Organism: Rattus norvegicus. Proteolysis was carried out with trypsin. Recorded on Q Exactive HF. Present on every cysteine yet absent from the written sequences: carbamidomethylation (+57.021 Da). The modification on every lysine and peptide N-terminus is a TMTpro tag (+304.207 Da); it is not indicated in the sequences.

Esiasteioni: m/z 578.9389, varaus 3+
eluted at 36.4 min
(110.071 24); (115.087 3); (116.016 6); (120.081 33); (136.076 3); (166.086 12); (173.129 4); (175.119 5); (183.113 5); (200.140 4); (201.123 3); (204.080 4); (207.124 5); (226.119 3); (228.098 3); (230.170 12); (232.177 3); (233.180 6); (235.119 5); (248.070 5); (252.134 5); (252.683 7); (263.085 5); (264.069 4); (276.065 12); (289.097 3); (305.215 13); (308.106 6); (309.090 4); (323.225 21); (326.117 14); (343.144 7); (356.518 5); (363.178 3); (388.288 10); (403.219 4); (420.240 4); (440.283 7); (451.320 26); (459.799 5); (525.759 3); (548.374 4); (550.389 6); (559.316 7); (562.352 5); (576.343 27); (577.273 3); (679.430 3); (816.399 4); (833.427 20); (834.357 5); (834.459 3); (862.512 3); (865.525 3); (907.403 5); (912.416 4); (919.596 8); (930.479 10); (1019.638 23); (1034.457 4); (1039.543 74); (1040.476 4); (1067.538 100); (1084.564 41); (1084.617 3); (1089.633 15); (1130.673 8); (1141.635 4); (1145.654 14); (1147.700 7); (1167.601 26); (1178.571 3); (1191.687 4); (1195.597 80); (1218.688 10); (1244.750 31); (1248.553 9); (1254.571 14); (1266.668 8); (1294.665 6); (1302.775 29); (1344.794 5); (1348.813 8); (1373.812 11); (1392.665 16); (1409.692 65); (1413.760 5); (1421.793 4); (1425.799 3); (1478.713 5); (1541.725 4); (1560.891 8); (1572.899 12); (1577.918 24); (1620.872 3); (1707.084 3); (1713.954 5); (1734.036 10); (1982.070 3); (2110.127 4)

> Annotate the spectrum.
{"166.09": "y1 +F", "326.12": "y2 +C", "576.34": "b2 +RD", "833.43": "b4 +PC", "930.48": "b5 +P", "1067.54": "b6 +H", "1195.60": "b7 +Q", "1294.67": "b8 +V", "1409.69": "b9 +D", "308.11": "y2-18", "559.32": "b2-17", "816.40": "b4-17", "525.76": "b6-17(2+)", "1178.57": "b7-17", "1392.67": "b9-17", "1039.54": "a6", "1167.60": "a7", "1266.67": "a8", "363.18": "internal PHQ", "577.27": "internal PHQVD", "110.07": "imm(H)", "120.08": "imm(F)", "305.22": "tag ion"}

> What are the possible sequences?
RDPCPHQVDCF
Est. probability: 98%

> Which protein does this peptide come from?
Gap junction alpha-1 protein (Gja1, P08050), residues 189 to 199.

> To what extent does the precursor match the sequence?
From the calculated m/z, 578.9386, an error of +0.6 ppm follows.

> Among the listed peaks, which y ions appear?
y1 and y2.

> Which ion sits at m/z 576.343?
The m/z 576.343 peak is b2, meaning the first 2 residues (RD), charge 1+.